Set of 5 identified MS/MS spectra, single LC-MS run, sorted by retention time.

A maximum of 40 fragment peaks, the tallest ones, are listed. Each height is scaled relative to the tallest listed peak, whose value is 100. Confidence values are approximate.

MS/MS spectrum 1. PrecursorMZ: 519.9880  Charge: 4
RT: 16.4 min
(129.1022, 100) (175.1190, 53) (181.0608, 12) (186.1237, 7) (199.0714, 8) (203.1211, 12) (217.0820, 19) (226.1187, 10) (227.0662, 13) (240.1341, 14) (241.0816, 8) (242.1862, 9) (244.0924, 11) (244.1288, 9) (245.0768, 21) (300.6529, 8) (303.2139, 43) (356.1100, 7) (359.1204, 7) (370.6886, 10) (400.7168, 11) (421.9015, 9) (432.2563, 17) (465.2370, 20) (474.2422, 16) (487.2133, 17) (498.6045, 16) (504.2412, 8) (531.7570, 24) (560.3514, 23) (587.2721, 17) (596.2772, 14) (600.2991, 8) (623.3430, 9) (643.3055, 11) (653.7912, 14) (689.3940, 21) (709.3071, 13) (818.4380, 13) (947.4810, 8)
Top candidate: (carb)-LKDQDQDEDEEEKEKR [0.99]
What each peak is: {"y1": 175.12, "y2": 303.21, "y3": 432.26, "y4": 560.35, "y5": 689.39, "y6": 818.44, "y7": 947.48, "y7++": 474.24, "y8++": 531.76, "y9++": 596.28, "y10++": 653.79, "b5": 643.31, "y6-H2O++": 400.72, "y7-H2O++": 465.24, "y9-H2O++": 587.27, "y11-NH3++": 709.31, "a1": 129.10, "int DE-CO": 217.08, "int DE-H2O": 227.07, "int DQ": 244.09, "int KD": 244.13, "int DE": 245.08, "int DQD": 359.12, "int KDQD": 487.21}

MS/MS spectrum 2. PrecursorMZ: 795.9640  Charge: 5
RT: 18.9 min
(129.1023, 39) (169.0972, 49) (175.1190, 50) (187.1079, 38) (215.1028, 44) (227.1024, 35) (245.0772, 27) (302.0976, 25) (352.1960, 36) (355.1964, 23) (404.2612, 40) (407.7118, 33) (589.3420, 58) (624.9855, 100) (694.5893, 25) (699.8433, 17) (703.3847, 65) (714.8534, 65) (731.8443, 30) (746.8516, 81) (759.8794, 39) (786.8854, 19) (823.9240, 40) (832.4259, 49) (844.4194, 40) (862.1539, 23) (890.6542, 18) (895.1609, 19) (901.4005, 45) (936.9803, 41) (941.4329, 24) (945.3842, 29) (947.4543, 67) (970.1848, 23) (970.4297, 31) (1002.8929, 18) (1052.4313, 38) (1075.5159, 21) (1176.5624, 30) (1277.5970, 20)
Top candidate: VDGEDEEGKEDGREEGKEDPEKGALTTQDENGQTKR [0.90]
What each peak is: {"y1": 175.12, "y3": 404.26, "y5": 589.34, "y6": 703.38, "y6++": 352.20, "y7": 832.43, "y8": 947.45, "y9": 1075.52, "y10": 1176.56, "y11": 1277.60, "y14++": 759.88, "y15++": 823.92, "y17++": 936.98, "y17+++": 624.99, "b2": 215.10, "b19++": 1052.43, "y7-H2O++": 407.71, "a2": 187.11, "int PE": 227.10, "int ED": 245.08, "int DGE": 302.10, "int PEK": 355.20}

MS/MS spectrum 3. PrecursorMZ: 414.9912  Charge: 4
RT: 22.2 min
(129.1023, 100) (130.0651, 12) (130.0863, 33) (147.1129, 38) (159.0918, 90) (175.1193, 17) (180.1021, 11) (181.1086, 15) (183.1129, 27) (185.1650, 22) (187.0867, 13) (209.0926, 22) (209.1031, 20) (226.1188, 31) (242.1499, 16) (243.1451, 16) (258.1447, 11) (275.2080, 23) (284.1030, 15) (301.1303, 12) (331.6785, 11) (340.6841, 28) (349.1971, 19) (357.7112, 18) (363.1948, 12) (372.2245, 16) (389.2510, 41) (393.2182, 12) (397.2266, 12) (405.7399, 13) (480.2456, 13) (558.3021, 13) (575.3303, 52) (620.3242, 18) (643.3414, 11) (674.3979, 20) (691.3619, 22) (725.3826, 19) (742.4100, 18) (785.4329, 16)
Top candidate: KKEEQVIQVWNKK [0.99]
What each peak is: {"y1": 147.11, "y2": 275.21, "y3": 389.25, "y4": 575.33, "y5": 674.40, "b2++": 129.10, "b4++": 258.14, "b5": 643.34, "b6": 742.41, "y1-NH3": 130.09, "y3-NH3": 372.22, "y4-NH3": 558.30, "y6-NH3": 785.43, "y6-NH3++": 393.22, "b6-NH3": 725.38, "b6-NH3++": 363.19, "int IQ": 242.15, "int NK": 243.15, "int WN": 301.13, "immonium W": 159.09}

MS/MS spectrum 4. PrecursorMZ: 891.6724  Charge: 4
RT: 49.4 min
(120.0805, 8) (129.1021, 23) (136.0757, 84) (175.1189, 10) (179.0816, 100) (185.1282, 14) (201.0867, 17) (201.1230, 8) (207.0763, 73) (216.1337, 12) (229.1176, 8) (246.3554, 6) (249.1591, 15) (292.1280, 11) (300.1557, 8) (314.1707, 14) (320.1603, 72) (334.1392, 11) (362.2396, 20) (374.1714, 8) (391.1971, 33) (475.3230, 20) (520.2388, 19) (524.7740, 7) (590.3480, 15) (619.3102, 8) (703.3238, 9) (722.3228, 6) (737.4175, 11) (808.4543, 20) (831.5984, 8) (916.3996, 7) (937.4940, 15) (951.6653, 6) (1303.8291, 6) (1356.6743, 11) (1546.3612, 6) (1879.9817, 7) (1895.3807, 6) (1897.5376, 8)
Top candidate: (carb)-YLAEVAC(cam)GDDRKQTIDNSQGAYQEAFDISKK [0.90]
What each peak is: {"y3": 362.24, "y4": 475.32, "y5": 590.35, "y6": 737.42, "y7": 808.45, "y8": 937.49, "y12": 1356.67, "b1": 207.08, "b2": 320.16, "b3": 391.20, "b4": 520.24, "b5": 619.31, "y1-H2O": 129.10, "y9-NH3++": 524.77, "a1": 179.08, "int LA": 185.13, "int AE": 201.09, "int IS": 201.12, "int SK": 216.13, "int EV": 229.12, "int YQ": 292.13, "int AEV": 300.16, "int LAE": 314.17, "int AFD": 334.14, "immonium F": 120.08, "immonium Y": 136.08}

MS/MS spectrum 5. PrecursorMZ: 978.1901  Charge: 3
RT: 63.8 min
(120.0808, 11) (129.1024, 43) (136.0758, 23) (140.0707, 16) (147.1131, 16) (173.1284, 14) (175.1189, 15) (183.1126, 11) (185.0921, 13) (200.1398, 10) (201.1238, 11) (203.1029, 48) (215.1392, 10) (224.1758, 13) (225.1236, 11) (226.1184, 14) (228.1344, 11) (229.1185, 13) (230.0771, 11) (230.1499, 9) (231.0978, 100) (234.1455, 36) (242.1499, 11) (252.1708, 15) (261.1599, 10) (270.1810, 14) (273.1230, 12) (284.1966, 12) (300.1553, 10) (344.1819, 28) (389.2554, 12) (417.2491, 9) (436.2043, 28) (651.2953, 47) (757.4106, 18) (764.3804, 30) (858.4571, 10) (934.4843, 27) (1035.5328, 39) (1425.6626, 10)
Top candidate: TELADKVTKLQVELDNVTGLLSQSDSK as its M+1 isotope [0.90]
What each peak is: {"y1": 147.11, "y2": 234.15, "y4": 436.20, "y6": 651.30, "y7": 764.38, "y9": 934.48, "y10": 1035.53, "b2": 231.10, "b3": 344.18, "b7": 757.41, "b8": 858.46, "y1-H2O": 129.10, "a2": 203.10, "int VT-CO": 173.13, "int VT-H2O": 183.11, "int QV-CO": 200.14, "int VT": 201.12, "int QV": 228.13, "int VE": 229.12, "int DN": 230.08, "int TK": 230.15, "int LQ": 242.15, "int GLL": 284.20, "int LAD": 300.16}

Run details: Material from Homo sapiens was analysed. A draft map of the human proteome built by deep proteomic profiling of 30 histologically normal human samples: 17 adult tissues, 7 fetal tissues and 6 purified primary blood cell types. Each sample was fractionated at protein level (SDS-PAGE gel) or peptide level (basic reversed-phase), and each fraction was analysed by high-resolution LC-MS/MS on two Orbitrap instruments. The sample: clinical group: histologically normal; time: fetal; material: testis; extract: basic reversed-phase peptide fractionation; method: basic reversed-phase fractionation, LTQ Orbitrap Elite; fraction: 13. The protease here was trypsin. The fragmentation method was HCD.